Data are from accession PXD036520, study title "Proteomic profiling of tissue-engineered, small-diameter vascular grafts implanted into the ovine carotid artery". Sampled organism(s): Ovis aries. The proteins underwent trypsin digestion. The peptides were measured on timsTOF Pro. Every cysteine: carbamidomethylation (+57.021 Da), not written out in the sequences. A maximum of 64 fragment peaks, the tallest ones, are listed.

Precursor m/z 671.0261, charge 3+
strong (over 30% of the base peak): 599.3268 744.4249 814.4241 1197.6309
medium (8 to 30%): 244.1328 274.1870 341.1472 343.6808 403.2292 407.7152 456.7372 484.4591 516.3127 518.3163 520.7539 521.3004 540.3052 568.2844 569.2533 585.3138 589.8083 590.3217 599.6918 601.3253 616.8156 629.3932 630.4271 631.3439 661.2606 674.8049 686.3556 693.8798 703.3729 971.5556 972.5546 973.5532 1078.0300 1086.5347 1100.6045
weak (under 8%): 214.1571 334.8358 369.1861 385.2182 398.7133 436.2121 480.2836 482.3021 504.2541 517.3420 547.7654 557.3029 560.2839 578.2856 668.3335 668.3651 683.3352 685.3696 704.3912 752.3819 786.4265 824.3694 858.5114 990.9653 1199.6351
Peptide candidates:
#1 LREWTQPENLDLLEVR (confidence 99%)
Mods: none; Precursor mass error: +1.5 ppm; Intensity explained: 63%; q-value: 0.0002; Neutral mass: 2010.056 Da; Residues the ladder does not order: L1-W4, N9-L10, V15-R16
Annotation: y2 274.1870 | y3 403.2292 | y4 516.3127 | y5 629.3932 | y6 744.4249 | y8 971.5556 | y9 1100.6045 | y10 1197.6309 | y10 2+ 599.3268 | b4 585.3138 | b5 686.3556 | b5 2+ 343.6808 | b6 814.4241 | b6 2+ 407.7152 | b8 2+ 520.7539 | y3-H2O 385.2182 | y10-H2O 2+ 590.3217 | b4-NH3 568.2844 | b6-H2O 2+ 398.7133 | b11-NH3 2+ 683.3352 | a6 786.4265 | int. PEN 341.1472 | int. PENLD 569.2533 | y8 13C 972.5546 | y8 13C2 973.5532